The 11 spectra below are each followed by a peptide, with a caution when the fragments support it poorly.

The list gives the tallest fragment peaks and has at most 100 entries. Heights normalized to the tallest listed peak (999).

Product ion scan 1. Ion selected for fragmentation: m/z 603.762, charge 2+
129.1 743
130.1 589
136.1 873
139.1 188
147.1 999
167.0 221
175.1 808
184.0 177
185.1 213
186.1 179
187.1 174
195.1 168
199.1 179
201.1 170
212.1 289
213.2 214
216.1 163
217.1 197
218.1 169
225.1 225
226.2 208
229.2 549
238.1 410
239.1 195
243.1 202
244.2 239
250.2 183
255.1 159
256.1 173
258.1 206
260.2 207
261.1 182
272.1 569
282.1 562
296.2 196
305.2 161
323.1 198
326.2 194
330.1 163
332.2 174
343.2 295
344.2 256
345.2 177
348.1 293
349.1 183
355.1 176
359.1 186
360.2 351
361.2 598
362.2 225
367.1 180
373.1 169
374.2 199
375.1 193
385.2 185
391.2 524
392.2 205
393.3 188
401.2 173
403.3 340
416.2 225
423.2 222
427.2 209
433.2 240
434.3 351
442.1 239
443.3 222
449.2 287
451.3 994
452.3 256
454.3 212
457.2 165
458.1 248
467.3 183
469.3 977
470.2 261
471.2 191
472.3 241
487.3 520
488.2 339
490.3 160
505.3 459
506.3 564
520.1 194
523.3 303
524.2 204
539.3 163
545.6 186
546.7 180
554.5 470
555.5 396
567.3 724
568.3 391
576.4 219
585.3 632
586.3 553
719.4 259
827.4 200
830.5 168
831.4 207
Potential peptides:
* S[+79.9663]PDNHSQTLK 95%
Annotation:
  129.1 y1-H2O
  147.1 y1
  167.0 b2-H3PO4
  260.2 y2
  282.1 b3-H3PO4
  361.2 y3
  554.5 precursor-H3PO4++
  576.4 y5
  827.4 y7

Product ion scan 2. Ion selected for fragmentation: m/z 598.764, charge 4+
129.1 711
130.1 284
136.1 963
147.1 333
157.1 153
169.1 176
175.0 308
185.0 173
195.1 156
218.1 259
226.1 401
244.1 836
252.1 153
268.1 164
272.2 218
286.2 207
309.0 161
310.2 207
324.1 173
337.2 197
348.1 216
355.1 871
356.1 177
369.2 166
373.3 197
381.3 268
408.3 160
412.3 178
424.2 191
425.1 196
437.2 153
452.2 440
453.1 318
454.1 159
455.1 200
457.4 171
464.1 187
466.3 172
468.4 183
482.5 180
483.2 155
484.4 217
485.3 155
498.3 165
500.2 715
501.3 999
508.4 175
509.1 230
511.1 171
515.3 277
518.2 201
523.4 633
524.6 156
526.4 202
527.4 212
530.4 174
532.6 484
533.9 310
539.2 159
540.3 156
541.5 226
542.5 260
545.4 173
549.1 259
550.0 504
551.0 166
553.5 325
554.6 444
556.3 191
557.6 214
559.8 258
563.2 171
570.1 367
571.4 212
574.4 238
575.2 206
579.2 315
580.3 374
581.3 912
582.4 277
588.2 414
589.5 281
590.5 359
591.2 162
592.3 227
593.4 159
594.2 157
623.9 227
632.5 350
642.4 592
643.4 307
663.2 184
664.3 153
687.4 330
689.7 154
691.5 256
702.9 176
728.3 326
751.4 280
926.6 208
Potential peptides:
* RES[+79.9663]PPAGQKTPDS[+79.9663]GHVSQEPK 50%
* RES[+79.9663]PPAGQKT[+79.9663]PDSGHVSQEPK 45%
These differ only in where the modification sits.
Annotation, assuming the first:
  129.1 a1 or y1-H2O
  147.1 y1
  226.1 y2-H2O
  244.1 y2
  268.1 b2-H2O
  286.2 b2
  324.1 b5++
  355.1 b3-H3PO4
  373.3 y3
  425.1 a3
  452.2 b4-H3PO4 or b8++
  501.3 y4
  574.4 precursor-H3PO4++++
  588.2 y5
  623.9 b12-H3PO4++
  687.4 y6

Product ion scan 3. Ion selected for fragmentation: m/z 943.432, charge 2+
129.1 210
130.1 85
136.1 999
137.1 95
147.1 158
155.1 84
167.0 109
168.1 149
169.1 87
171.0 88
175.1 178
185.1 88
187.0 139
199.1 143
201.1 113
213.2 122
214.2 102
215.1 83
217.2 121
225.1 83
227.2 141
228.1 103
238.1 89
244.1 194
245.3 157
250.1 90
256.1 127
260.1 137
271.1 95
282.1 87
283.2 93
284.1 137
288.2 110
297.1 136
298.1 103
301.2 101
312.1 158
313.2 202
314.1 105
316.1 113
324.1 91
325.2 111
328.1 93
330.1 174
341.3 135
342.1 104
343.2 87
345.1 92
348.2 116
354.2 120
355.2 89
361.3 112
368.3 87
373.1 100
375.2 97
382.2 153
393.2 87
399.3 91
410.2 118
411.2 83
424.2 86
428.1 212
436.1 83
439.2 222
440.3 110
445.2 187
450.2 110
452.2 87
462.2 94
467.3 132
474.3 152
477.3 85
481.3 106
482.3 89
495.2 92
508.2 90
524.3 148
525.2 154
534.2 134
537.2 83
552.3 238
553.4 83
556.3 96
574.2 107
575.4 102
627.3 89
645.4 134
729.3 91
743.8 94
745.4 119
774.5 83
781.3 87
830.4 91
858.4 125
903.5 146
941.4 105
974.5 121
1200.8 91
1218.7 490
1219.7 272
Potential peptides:
* GS[+79.9663]SGEGLPFAEEGNLTIK 60%
* GSS[+79.9663]GEGLPFAEEGNLTIK 40%
These differ only in where the modification sits.
Annotation, assuming the first:
  129.1 y1-H2O
  136.1 b4-H3PO4++
  147.1 y1
  225.1 b2
  260.1 y2
  271.1 b4-H3PO4
  284.1 a3
  312.1 b3
  361.3 y3
  474.3 y4
  537.2 b6-H2O
  645.4 y6
  774.5 y7
  903.5 y8
  974.5 y9
  1218.7 y11
  1219.7 y11 iso1

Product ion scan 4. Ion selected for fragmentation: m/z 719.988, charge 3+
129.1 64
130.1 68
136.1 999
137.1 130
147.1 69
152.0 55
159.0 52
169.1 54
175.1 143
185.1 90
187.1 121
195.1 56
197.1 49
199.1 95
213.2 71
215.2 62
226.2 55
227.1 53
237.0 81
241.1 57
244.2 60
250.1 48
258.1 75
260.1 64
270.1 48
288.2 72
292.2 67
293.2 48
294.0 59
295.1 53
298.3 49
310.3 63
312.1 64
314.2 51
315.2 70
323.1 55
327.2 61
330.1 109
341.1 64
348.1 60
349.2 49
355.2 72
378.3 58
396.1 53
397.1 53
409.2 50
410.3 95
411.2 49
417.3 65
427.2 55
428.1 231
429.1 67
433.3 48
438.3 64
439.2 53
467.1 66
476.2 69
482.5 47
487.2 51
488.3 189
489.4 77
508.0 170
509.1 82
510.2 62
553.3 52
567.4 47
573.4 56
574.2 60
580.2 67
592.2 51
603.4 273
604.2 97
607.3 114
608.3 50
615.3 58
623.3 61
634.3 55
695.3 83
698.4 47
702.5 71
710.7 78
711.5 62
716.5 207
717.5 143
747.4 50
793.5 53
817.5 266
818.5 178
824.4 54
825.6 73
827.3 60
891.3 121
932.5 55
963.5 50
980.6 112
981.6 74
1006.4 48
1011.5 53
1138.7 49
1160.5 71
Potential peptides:
* RTS[+79.9663]S[+79.9663]IADEGTYTLDSILR 80%
* RT[+79.9663]SS[+79.9663]IADEGTYTLDSILR 15%
These differ only in where the modification sits.
Annotation, assuming the first:
  129.1 a1
  136.1 imm(Y)
  175.1 y1
  241.1 b2-NH3
  258.1 b2
  288.2 y2
  327.2 b3-H3PO4
  488.3 y4
  489.4 y4 iso1
  592.2 b4
  603.4 y5
  604.2 y5 iso1
  607.3 b5-H3PO4
  608.3 b5-H3PO4 iso1
  716.5 y6
  817.5 y7
  818.5 y7 iso1
  891.3 b7
  963.5 y8-NH3
  980.6 y8
  981.6 y8 iso1
  1160.5 b10-H2O

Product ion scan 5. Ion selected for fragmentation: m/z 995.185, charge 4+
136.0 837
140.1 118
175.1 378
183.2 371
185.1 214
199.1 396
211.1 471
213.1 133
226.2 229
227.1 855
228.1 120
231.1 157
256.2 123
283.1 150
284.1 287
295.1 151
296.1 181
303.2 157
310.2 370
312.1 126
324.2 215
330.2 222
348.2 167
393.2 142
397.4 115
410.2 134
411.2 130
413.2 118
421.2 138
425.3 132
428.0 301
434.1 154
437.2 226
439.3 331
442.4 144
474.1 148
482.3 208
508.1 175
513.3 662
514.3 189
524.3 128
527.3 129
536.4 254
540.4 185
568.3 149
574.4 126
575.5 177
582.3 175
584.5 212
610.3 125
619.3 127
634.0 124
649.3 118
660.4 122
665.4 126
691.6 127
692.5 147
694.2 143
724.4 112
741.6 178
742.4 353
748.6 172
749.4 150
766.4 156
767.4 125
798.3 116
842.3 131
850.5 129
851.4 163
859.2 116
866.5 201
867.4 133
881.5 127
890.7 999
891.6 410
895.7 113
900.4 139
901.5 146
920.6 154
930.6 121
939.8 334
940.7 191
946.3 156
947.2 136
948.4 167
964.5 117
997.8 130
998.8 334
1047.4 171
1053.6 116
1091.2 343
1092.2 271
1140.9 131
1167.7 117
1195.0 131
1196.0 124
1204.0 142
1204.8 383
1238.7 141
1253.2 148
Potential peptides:
* ETPEPLVEEGPQS[+79.9663]PEGESQPWLTDDADQRS[+79.9663]PLQR 95%
Annotation:
  175.1 y1
  213.1 b2-H2O
  231.1 b2
  303.2 y2
  310.2 b3-H2O
  513.3 y4
  514.3 y4 iso1
  582.3 y5-H3PO4
  649.3 b6-H2O
  741.6 y12++ or y18+++
  766.4 b7
  866.5 y7-H3PO4
  867.4 y7-H3PO4 iso1
  964.5 y7
  1091.2 y19-H3PO4++
  1204.8 y20++
  1253.2 y21++

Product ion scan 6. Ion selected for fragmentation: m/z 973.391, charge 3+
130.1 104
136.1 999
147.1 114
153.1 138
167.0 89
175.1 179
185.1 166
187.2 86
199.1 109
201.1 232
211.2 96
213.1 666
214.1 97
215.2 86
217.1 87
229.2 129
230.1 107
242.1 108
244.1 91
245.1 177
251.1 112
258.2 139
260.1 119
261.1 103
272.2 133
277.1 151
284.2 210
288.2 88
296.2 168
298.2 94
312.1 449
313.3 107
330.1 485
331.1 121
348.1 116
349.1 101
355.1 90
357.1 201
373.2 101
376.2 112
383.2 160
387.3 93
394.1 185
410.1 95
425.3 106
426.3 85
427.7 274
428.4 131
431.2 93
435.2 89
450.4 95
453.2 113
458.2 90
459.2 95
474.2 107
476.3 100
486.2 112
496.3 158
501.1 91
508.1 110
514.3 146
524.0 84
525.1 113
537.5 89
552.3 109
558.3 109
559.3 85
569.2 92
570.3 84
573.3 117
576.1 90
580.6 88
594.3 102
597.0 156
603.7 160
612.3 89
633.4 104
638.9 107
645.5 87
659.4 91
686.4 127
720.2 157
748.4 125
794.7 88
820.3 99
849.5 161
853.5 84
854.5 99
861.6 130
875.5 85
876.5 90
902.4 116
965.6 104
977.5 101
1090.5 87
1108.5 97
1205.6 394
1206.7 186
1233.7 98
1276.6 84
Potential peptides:
* S[+79.9663]PEMSMQEDCIPDVAPMQTDEQTQK 98%
Annotation:
  147.1 y1
  167.0 b2-H3PO4
  296.2 b3-H3PO4
  376.2 y3
  394.1 b3
  514.3 b5-H3PO4
  525.1 b4
  612.3 b5
  633.4 y5
  748.4 y6
  794.7 y14++
  849.5 y7
  902.4 y16++ or b8-H3PO4
  977.5 y8
  1108.5 y9
  1205.6 y10
  1206.7 y10 iso1
  1276.6 y11

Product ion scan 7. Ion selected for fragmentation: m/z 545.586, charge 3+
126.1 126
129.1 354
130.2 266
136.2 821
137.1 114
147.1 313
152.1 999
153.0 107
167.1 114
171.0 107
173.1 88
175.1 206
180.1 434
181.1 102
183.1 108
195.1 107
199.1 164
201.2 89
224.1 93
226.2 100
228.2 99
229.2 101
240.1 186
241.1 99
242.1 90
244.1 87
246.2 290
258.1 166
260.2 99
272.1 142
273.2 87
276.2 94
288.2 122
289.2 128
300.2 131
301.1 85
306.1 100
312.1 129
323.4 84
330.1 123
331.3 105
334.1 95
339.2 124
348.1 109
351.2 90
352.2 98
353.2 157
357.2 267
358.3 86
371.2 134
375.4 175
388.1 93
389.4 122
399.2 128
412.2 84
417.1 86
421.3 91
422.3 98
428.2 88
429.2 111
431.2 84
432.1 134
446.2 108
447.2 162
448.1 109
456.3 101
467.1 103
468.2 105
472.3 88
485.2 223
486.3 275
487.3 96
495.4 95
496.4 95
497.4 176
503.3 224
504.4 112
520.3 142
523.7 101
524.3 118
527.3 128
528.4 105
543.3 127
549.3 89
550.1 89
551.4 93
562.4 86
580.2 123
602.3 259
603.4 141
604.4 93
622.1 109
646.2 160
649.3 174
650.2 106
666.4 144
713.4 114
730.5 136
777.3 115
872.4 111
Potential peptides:
* TPS[+79.9663]PGEQQQVQEVK 75%
* T[+79.9663]PSPGEQQQVQEVK 20%
These differ only in where the modification sits.
Annotation, assuming the first:
  129.1 y1-H2O
  147.1 y1
  199.1 b2
  228.2 y2-H2O
  246.2 y2
  348.1 b3-H2O
  389.4 b7++
  486.3 y4-NH3
  487.3 y4-NH3 iso1
  503.3 y4
  520.3 b5
  602.3 y5
  649.3 b6
  777.3 b7

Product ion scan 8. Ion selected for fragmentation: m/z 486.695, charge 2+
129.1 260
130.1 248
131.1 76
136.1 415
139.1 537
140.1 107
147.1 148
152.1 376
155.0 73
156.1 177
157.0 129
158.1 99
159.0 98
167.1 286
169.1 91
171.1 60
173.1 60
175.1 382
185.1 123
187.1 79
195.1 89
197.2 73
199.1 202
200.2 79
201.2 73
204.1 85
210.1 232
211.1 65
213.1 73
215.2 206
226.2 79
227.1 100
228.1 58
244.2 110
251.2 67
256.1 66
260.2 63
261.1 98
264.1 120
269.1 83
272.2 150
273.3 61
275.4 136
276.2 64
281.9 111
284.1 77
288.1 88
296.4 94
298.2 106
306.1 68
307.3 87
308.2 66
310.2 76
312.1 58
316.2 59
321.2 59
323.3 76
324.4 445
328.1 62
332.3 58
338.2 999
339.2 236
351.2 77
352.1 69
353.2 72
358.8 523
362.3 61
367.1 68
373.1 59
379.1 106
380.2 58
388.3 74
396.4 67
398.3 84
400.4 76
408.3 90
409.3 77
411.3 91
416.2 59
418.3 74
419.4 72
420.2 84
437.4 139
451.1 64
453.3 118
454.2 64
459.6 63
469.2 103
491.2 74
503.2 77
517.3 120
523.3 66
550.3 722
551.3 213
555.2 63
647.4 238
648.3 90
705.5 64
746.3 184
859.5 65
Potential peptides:
* GTS[+79.9663]PPDYR 95%
Annotation:
  136.1 imm(Y)
  175.1 y1
  298.2 a3
  321.2 y2-NH3
  324.4 y5++
  338.2 y2
  358.8 y6-H3PO4++
  453.3 y3
  550.3 y4
  551.3 y4 iso1
  647.4 y5
  648.3 y5 iso1

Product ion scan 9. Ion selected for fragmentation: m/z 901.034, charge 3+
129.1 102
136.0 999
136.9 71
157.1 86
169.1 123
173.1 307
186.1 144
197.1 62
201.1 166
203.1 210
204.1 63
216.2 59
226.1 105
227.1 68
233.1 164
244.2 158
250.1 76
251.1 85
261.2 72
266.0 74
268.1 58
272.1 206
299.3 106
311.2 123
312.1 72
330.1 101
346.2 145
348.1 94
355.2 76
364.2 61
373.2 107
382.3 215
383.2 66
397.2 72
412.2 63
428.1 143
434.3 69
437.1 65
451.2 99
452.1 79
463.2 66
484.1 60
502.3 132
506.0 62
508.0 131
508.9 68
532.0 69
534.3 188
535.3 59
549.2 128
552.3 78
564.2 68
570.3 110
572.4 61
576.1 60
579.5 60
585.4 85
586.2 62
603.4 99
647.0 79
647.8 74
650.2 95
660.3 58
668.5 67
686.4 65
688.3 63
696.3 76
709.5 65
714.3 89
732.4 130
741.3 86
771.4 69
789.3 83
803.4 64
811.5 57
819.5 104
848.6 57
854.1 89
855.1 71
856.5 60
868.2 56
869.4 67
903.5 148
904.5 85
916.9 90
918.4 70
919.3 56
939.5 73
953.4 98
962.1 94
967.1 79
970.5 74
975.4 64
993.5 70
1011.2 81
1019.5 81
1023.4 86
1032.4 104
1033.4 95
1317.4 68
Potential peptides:
* DKEETEGNESSEATS[+79.9663]PVNAIYS[+79.9663]LA 30%
* DKEETEGNESSEAT[+79.9663]S[+79.9663]PVNAIYSLA 25%
* DKEETEGNES[+79.9663]SEATS[+79.9663]PVNAIYSLA 10%
* DKEETEGNESS[+79.9663]EATS[+79.9663]PVNAIYSLA 10%
These differ only in where the modification sits.
Annotation, assuming the first:
  136.0 imm(Y)
  203.1 y2
  216.2 a2
  226.1 b2-H2O
  244.2 b2
  272.1 y3-H3PO4
  355.2 b3-H2O
  373.2 b3
  502.3 b4
  603.4 b5
  668.5 b12++
  714.3 b6-H2O
  732.4 b6
  771.4 b7-H2O
  789.3 b7
  903.5 b8
  904.5 b8 iso1
  1019.5 b19-H2O++
  1032.4 b9

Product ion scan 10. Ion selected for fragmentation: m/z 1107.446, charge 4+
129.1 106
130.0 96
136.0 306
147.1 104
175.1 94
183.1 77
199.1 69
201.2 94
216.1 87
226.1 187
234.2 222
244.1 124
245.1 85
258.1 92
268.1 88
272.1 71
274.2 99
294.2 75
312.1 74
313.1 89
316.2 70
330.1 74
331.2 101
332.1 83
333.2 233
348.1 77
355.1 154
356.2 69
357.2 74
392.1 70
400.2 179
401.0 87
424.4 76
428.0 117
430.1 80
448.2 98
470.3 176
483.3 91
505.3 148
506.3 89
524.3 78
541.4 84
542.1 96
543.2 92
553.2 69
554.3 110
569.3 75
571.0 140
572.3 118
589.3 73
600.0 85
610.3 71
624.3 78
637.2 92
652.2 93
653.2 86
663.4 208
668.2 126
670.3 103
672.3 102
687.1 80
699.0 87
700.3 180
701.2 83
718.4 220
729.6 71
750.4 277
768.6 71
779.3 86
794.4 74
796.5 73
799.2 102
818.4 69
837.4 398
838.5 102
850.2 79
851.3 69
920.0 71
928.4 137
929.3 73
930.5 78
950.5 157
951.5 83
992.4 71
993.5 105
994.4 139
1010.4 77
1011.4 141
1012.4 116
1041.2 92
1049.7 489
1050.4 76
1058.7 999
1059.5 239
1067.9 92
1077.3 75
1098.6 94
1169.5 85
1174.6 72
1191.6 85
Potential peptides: not identified

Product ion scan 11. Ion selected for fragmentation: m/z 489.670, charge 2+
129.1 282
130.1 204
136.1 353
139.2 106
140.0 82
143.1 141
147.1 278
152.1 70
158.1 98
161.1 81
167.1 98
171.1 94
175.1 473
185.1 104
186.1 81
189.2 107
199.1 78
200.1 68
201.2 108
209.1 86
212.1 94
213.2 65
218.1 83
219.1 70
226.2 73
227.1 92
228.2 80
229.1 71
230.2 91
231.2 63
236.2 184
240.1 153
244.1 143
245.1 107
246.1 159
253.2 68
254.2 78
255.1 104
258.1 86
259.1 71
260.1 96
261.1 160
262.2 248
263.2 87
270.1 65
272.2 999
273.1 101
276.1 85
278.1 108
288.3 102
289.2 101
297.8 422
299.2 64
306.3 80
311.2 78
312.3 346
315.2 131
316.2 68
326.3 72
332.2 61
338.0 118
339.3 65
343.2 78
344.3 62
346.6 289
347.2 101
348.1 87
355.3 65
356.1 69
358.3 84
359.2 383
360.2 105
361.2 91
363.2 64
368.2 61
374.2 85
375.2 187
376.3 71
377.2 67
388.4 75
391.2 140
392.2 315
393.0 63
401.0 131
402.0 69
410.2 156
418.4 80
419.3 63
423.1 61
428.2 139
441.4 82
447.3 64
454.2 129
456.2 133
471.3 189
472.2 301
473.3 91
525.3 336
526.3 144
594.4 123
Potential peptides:
* STS[+79.9663]PS[+79.9663]PSR 90%
Annotation:
  161.1 a2
  171.1 b2-H2O
  175.1 y1
  189.2 b2
  258.1 b3-H3PO4
  262.2 y2
  312.3 y5++
  338.0 b3-H2O
  355.3 b4-H3PO4
  356.1 b3
  359.2 y3
  360.2 y3 iso1
  428.2 y4-H3PO4
  525.3 y5-H3PO4

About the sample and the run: organism=Mus musculus. Run on Orbitrap Fusion Lumos. Expect fragment mass errors of up to 0.5 m/z.